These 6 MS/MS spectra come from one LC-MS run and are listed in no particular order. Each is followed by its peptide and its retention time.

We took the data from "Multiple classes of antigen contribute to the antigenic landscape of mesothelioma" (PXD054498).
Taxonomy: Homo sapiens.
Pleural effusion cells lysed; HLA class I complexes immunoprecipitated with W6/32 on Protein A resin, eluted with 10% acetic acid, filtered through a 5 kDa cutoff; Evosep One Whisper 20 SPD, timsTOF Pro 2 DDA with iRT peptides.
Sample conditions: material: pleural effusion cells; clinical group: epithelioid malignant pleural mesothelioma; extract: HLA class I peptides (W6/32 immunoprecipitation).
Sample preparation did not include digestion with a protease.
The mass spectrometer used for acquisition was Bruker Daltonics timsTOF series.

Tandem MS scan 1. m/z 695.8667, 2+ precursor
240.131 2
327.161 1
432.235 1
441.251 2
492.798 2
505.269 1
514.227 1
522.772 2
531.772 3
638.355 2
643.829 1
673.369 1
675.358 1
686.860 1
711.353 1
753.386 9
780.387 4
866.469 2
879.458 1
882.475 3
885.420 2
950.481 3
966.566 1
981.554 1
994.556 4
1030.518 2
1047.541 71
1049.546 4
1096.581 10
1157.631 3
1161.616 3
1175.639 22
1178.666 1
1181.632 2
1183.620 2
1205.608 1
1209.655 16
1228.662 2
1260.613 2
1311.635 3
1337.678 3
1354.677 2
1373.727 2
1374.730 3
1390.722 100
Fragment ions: 780.387 (y6), 879.458 (y7 +V), 950.481 (y8 +A), 1047.541 (y9 +P), 1175.639 (y10 +K), 441.251 (b4), 882.475 (b8), 981.554 (b9 +V), 1096.581 (b10 +D), 1209.655 (b11 +L), 1030.518 (y9-NH3), 1157.631 (y10-H2O), 643.829 (y11-NH3++), 327.161 (b3-NH3), 686.860 (parent-H2O++), 1390.722 (parent), 638.355 (int PAVRDV)
Candidate: SQKPAVRDVDLY
ID confidence: confident, 99%
Next best: nothing close
Recorded at 17.1 min

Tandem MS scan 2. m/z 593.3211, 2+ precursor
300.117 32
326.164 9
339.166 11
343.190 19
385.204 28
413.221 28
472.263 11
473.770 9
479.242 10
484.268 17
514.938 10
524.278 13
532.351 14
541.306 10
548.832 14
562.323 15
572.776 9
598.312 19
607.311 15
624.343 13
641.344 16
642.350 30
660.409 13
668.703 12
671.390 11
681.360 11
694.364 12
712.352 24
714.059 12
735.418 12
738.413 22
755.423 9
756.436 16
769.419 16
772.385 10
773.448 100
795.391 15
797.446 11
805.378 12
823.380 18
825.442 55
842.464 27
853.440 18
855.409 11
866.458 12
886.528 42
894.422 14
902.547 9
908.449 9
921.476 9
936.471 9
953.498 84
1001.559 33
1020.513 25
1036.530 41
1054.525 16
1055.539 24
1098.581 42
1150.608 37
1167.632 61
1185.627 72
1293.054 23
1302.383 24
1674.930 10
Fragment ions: 773.448 (y7), 886.528 (y8 +L), 1001.559 (y9 +D), 1098.581 (y10 +P), 300.117 (b3 +SPD), 598.312 (b6 +LGK), 712.352 (b7 +N), 825.442 (b8 +L), 413.221 (b8++), 953.498 (b9 +Q), 1054.525 (b10 +T), 343.190 (y3-H2O), 755.423 (y7-H2O), 756.436 (y7-NH3), 541.306 (y10-NH3++), 936.471 (b9-NH3), 1036.530 (b10-H2O), 797.446 (a8), 1185.627 (parent), 326.164 (int PDL)
Candidate: SPDLGKNLQTL
ID confidence: confident, 99%
Next best: nothing close
Recorded at 26.3 min

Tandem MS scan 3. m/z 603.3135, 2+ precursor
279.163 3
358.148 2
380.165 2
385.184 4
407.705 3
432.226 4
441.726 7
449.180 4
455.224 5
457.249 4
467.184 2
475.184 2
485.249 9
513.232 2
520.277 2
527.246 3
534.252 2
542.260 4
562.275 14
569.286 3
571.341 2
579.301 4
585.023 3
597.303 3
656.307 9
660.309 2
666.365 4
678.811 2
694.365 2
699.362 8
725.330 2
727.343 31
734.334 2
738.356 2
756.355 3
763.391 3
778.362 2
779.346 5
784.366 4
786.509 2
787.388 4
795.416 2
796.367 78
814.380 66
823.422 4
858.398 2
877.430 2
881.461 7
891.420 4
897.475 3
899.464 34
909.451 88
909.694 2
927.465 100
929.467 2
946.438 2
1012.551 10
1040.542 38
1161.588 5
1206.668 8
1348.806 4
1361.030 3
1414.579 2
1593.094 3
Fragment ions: 279.163 (y2 +LF), 485.249 (b4), 542.260 (b5 +G), 656.307 (b6 +N), 727.343 (b7 +A), 814.380 (b8 +S), 407.705 (b8++), 927.465 (b9 +L), 1040.542 (b10 +L), 796.367 (b8-H2O), 909.451 (b9-H2O), 455.224 (b9-H2O++), 457.249 (a4), 899.464 (a9), 1012.551 (a10), 380.165 (int HGNA)
Candidate: SFLHGNASLLF
ID confidence: confident, 99%
Next best: nothing close
Recorded at 49.1 min

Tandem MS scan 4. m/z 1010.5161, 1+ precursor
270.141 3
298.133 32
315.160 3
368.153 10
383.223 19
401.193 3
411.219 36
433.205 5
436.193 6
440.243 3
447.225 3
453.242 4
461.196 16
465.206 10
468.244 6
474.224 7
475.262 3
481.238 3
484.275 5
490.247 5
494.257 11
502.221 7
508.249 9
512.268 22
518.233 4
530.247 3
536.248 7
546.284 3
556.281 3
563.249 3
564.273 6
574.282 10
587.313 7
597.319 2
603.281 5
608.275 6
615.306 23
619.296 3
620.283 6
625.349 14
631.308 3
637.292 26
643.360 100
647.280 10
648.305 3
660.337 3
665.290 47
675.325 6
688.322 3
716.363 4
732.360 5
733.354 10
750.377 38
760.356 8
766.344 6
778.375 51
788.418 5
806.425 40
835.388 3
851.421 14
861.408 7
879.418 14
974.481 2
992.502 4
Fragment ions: 643.360 (y6), 806.425 (y7 +Y), 368.153 (b3 +GFY), 465.206 (b4 +P), 536.248 (b5 +A), 665.290 (b6 +E), 778.375 (b7 +I), 879.418 (b8 +T), 625.349 (y6-H2O), 788.418 (y7-H2O), 518.233 (b5-H2O), 647.280 (b6-H2O), 760.356 (b7-H2O), 861.408 (b8-H2O), 508.249 (a5), 637.292 (a6), 750.377 (a7), 851.421 (a8), 992.502 (parent-H2O), 298.133 (int PAE), 411.219 (int PAEI), 461.196 (int YPAE), 512.268 (int PAEIT)
Candidate: GFYPAEITL
ID confidence: confident, 99%
Next best: nothing close
Recorded at 51.7 min

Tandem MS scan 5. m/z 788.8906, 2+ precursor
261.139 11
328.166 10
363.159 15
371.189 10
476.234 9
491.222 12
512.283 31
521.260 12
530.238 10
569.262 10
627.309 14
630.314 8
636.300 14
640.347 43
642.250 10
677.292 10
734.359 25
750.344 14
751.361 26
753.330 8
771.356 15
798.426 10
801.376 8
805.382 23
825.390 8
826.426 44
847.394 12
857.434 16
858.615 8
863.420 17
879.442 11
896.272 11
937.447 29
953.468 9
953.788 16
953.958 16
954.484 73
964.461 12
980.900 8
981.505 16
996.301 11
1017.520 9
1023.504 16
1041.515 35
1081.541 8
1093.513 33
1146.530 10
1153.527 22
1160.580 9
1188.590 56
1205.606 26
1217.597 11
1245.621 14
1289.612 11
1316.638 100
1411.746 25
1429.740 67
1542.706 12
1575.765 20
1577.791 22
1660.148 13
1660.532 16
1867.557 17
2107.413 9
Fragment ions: 261.139 (y2 +LE), 751.361 (y6), 937.447 (y7 +W), 328.166 (b3 +GNR), 512.283 (b5 +IA), 640.347 (b6 +Q), 826.426 (b7 +W), 954.484 (b8 +Q), 1041.515 (b9 +S), 521.260 (b9++), 1188.590 (b10 +F), 1316.638 (b11 +Q), 1429.740 (b12 +L), 371.189 (y3-H2O), 1023.504 (b9-H2O), 1411.746 (b12-H2O), 798.426 (a7), 1160.580 (a10), 363.159 (int QSF), 491.222 (int QSFQ), 530.238 (int QWQS)
Candidate: GNRIAQWQSFQLE
ID confidence: confident, 99%
Next best: nothing close
Recorded at 38.0 min

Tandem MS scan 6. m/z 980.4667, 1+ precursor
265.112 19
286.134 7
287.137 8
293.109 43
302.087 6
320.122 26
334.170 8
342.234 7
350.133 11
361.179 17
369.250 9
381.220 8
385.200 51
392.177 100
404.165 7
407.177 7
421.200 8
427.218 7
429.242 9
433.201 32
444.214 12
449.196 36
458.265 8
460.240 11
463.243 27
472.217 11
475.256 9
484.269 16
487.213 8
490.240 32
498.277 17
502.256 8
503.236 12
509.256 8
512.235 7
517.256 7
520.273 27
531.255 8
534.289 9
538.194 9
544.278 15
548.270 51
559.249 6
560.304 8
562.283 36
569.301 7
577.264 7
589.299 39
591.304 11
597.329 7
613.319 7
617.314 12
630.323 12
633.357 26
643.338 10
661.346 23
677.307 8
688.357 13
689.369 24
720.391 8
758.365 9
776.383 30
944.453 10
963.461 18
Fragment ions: 320.122 (y2 +DW), 433.201 (y3 +L), 490.240 (y4 +G), 589.299 (y5 +V), 688.357 (y6 +V), 293.109 (b2 +YE), 392.177 (b3 +V), 548.270 (b5 +VG), 661.346 (b6 +L), 776.383 (b7 +D), 472.217 (y4-H2O), 643.338 (b6-H2O), 758.365 (b7-H2O), 265.112 (a2), 520.273 (a5), 633.357 (a6), 963.461 (parent-NH3), 286.134 (int GLD), 369.250 (int VVGL), 385.200 (int EVVG)
Candidate: YEVVGLDW
ID confidence: confident, 99%
Next best: nothing close
Recorded at 51.3 min